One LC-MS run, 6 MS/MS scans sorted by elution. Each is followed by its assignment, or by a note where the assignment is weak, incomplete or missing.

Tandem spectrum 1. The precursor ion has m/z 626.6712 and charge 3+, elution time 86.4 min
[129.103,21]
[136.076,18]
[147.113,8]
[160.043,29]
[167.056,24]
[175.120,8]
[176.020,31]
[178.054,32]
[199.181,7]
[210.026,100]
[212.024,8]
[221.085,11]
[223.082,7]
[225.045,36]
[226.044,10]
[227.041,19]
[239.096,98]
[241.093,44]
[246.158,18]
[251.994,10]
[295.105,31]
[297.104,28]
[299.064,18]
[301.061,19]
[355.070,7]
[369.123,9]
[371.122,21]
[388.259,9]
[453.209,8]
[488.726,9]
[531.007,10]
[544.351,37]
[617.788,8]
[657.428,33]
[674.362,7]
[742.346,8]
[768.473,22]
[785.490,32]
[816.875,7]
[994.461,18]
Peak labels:
| m/z | ion |
|---|---|
| 147.113 | y1 +K |
| 388.259 | y4 +GLA |
| 544.351 | y6 +GV |
| 657.428 | y7 +L |
| 785.490 | y8 +Q |
| 994.461 | b9 |
| 129.103 | y1-H2O |
| 768.473 | y8-NH3 |
| 453.209 | b8-H2O++ |
| 488.726 | b9-H2O++ |
| 136.076 | imm(Y) |
Best hit: TQEKN(+0.98)GYTAVQLGVGLAK - 75% or TQ(+0.98)EKNGYTAVQLGVGLAK - 10%

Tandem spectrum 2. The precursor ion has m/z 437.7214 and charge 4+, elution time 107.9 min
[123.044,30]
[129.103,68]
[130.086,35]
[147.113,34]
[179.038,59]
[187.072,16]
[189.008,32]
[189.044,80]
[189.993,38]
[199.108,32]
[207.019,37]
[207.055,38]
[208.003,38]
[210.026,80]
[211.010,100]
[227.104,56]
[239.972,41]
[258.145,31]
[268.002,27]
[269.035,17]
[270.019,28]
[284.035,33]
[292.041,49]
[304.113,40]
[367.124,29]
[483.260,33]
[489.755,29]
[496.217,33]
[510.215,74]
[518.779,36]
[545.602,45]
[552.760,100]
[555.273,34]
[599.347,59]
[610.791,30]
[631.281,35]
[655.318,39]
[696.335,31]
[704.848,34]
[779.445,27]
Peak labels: no assignments
Best hit: no reliable match

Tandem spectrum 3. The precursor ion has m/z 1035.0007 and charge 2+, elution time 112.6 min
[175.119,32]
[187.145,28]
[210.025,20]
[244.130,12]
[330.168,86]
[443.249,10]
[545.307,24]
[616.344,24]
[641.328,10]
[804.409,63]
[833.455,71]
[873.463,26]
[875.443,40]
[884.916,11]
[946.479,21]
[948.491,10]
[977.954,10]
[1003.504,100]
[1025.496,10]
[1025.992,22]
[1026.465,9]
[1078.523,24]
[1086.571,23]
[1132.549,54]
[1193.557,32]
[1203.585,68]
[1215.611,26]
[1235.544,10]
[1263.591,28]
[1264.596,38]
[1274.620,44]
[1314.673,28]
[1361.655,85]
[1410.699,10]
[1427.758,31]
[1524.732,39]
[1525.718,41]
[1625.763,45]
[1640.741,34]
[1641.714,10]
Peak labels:
| m/z | ion |
|---|---|
| 175.119 | y1 +R |
| 545.307 | y5 |
| 616.344 | y6 +A |
| 804.409 | y8 +GM |
| 875.443 | y9 +A |
| 946.479 | y10 +A |
| 1003.504 | y11 +G |
| 1132.549 | y12 +E |
| 1203.585 | y13 +A |
| 1274.620 | y14 +A |
| 1361.655 | y15 +S |
| 1524.732 | y16 +Y |
| 1625.763 | y17 +T |
| 330.168 | b3 +TID |
| 443.249 | b4 +I |
| 1264.596 | b13 |
| 187.145 | a2 |
| 1025.496 | precursor-H2O++ |
| 1025.992 | precursor-NH3++ |
Best hit: TIDITYSAAEGAAGMAGAIER as its M+1 isotope - 90%
Formula: C87H142N24O32S
Intensity explained: 64%
Backbone bonds with an ion: 14 of 20
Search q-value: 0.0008

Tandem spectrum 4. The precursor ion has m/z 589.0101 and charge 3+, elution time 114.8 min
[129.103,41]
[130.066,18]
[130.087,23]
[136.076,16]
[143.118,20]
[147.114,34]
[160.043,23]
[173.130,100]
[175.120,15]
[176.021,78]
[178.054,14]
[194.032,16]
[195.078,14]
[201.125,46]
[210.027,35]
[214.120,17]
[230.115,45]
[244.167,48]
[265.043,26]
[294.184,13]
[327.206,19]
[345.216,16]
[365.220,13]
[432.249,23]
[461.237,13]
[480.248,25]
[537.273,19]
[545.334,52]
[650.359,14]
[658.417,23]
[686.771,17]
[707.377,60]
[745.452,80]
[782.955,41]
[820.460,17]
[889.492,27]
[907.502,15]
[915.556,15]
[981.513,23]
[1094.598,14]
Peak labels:
| m/z | ion |
|---|---|
| 147.114 | y1 +K |
| 244.167 | y2 +P |
| 345.216 | y3 +T |
| 432.249 | y4 +S |
| 545.334 | y5 +L |
| 658.417 | y6 +I |
| 745.452 | y7 +S |
| 915.556 | y9 +GI |
| 782.955 | y16++ |
| 201.125 | b2 +SI |
| 907.502 | b10 |
| 129.103 | y1-H2O |
| 130.087 | y1-NH3 |
| 327.206 | y3-H2O |
| 889.492 | b10-H2O |
| 173.130 | a2 |
| 294.184 | internal PPV |
| 365.220 | internal PPVA |
| 480.248 | internal PPVAN(+0.98) |
| 537.273 | internal PPVAN(+0.98)G |
Best hit: SIPPVAN(+0.98)GLGISILSTPK - 90%
Formula: C80H137N19O25
Mass error: +2.9 ppm
Intensity explained: 58%
Backbone bonds with an ion: 10 of 17
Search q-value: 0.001

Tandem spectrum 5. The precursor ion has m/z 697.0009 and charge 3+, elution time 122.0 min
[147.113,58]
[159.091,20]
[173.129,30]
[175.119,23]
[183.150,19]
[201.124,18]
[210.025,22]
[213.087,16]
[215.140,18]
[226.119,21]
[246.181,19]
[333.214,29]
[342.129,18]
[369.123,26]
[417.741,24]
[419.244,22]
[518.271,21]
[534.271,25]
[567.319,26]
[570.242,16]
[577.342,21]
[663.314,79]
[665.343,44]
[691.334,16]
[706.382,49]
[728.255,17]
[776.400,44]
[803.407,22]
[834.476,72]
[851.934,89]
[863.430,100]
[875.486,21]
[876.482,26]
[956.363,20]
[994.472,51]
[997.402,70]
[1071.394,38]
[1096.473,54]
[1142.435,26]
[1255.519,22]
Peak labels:
| m/z | ion |
|---|---|
| 147.113 | y1 +K |
| 246.181 | y2 +V |
| 333.214 | y3 +S |
| 577.342 | y5 +MI |
| 706.382 | y6 +E |
| 834.476 | y7 +K |
| 417.741 | y7++ |
| 567.319 | y10++ +DAI |
| 803.407 | y14++ |
| 851.934 | y15++ +P |
| 728.255 | b6 |
| 956.363 | b8 +LD |
| 1071.394 | b9 +D |
| 1142.435 | b10 +A |
| 1255.519 | b11 +I |
| 215.140 | y4-NH3++ |
| 369.123 | b3-H2O |
| 173.129 | internal IS-CO |
| 201.124 | internal IS |
| 213.087 | internal PD |
| 342.129 | internal PDE |
| 570.242 | internal PDELD |
Best hit: C(+39.99)DKPDELDDAIKEMISVK - 70%

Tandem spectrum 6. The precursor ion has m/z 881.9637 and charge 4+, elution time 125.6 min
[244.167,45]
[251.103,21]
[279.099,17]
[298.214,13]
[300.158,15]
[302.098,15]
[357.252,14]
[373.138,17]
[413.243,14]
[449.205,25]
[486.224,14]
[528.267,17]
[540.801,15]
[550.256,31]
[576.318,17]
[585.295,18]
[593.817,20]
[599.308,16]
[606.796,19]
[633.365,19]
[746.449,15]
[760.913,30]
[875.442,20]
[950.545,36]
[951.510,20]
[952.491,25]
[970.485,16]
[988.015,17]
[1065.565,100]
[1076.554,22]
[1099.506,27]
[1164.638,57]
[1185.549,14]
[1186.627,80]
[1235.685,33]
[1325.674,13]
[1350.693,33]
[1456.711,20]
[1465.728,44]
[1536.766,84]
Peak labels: no assignments
Best hit: no peptide assigned

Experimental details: Digestion: trypsin. Data were collected on Q Exactive.